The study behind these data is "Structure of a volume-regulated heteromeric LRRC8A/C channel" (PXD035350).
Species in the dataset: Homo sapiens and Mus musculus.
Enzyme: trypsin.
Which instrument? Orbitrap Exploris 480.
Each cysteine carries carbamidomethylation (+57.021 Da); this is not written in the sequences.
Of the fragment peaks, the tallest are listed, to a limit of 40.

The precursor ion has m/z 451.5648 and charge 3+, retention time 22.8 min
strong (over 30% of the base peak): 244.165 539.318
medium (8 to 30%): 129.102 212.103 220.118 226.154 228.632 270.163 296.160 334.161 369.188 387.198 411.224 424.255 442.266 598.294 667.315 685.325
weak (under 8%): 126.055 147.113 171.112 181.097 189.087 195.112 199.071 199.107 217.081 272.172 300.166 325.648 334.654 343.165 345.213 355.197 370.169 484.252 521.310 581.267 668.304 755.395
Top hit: KGNSPNSEPPTPK
ID confidence: near certain
Mass error: -0.5 ppm; Matched intensity: 91%; Backbone bonds with an ion: 10 of 12; Source protein: Protein PRRC2A (PRRC2A, P48634); Organism: Homo sapiens; Observed mass: 1351.673 Da
Marked peaks:
147.11  y1
244.17  y2
345.21  y3
442.27  y4
539.32  y5
270.16  y5^2+
755.40  y7
300.17  b3
387.20  b4
484.25  b5
598.29  b6
685.33  b7
343.17  b7^2+
129.10  y1-H2O
226.15  y2-H2O
424.26  y4-H2O
521.31  y5-H2O
369.19  b4-H2O
370.17  b4-NH3
581.27  b6-NH3
667.32  b7-H2O
668.30  b7-NH3
334.16  b7-H2O^2+
334.65  b7-NH3^2+
272.17  a3
171.11  int PT-CO
181.10  int PT-H2O
189.09  int SE-CO
195.11  int PP
199.07  int SE-H2O
199.11  int PT
212.10  int PN
217.08  int SE
296.16  int PPT